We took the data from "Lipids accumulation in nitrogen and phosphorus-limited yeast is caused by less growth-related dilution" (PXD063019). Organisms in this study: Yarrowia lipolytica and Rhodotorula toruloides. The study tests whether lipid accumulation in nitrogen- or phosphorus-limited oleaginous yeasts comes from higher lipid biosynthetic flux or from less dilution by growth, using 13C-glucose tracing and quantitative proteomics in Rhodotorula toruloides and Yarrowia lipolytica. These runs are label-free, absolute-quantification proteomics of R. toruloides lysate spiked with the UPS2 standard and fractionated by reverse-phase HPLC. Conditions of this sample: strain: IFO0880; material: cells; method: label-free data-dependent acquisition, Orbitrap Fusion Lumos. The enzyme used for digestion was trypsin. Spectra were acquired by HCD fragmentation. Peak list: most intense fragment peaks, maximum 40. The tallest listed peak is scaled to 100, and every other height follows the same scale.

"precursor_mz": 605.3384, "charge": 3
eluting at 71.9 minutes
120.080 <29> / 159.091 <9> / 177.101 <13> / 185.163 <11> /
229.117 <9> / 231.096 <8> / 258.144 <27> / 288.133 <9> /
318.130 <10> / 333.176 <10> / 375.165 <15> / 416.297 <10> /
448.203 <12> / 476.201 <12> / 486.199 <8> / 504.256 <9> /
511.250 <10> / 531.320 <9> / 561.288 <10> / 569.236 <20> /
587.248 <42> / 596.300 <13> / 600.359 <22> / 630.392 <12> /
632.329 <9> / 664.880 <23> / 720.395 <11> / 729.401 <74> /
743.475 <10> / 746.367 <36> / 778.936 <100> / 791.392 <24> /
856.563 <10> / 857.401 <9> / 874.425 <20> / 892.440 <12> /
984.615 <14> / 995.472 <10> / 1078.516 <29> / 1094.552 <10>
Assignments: y3 +LRK 416.297, y4 +D 531.320, y5 +V 630.392, y6 +I 743.475, y7 +L 856.563, y9 +GA 984.615, y11(2+) +SQ 600.359, y12(2+) +E 664.880, y13(2+) +E 729.401, y14(2+) +V 778.936, b3 +SGI 258.144, y13-18(2+) 720.395, internal VE 229.117
Possible identities:
1. SGIVEESQGALIVDLRK (prob. 99%)
Mods: none; Formula: C78H136N22O27; Precursor error: -0.6 ppm; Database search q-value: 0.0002